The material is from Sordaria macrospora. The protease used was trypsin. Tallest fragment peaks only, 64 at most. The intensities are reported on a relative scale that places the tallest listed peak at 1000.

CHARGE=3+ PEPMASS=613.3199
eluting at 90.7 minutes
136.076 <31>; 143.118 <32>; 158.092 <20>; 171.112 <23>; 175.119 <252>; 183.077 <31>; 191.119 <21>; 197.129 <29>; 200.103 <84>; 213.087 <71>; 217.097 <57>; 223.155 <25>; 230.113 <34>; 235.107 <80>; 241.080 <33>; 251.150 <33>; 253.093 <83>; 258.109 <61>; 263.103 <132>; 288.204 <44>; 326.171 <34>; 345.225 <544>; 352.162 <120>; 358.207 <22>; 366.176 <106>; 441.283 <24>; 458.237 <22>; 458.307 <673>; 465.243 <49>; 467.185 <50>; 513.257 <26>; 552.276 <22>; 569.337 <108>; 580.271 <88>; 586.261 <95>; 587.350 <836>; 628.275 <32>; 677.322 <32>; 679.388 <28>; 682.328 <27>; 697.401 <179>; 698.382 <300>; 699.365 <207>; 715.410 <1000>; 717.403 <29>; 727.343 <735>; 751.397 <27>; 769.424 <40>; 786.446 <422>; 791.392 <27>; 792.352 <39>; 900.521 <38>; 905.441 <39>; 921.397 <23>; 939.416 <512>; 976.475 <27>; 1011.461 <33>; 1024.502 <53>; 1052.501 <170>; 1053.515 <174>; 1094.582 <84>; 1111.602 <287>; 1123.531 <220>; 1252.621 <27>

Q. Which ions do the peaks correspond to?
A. 143.12: int. LG-28, 158.09: y1-17, 171.11: int. LG, 175.12: y1, 200.10: int. AQ, 213.09: int. PD, 223.16: int. HL-28, 230.11: int. QE-28, 235.11: a2, 251.15: int. HL, 253.09: int. DH, 258.11: int. QE, 263.10: b2, 288.20: y2, 326.17: int. LPD, 345.23: y3, 352.16: int. VDH, 358.21: y6(2+), 366.18: int. DHL, 441.28: y4-17, 458.31: y4, 465.24: int. VDHL, 467.19: int. DVDH, 569.34: y5-18, 587.35: y5, 697.40: y6-18, 698.38: y6-17, 715.41: y6, 727.34: b6, 769.42: y7-17, 786.45: y7, 921.40: b8-18, 939.42: b8, 1024.50: a9, 1052.50: b9, 1094.58: y10-17, 1111.60: y10, 1123.53: b10

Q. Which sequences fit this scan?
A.
1. FDVDHLPDLAQELGIR, 99%

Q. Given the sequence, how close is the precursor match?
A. That is an error of +0.5 ppm, since the calculated m/z is 613.3196.

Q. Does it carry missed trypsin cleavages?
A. Zero.

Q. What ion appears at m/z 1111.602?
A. You are looking at y10 at m/z 1111.602, which corresponds to the last 10 residues (PDLAQELGIR), charge 1+.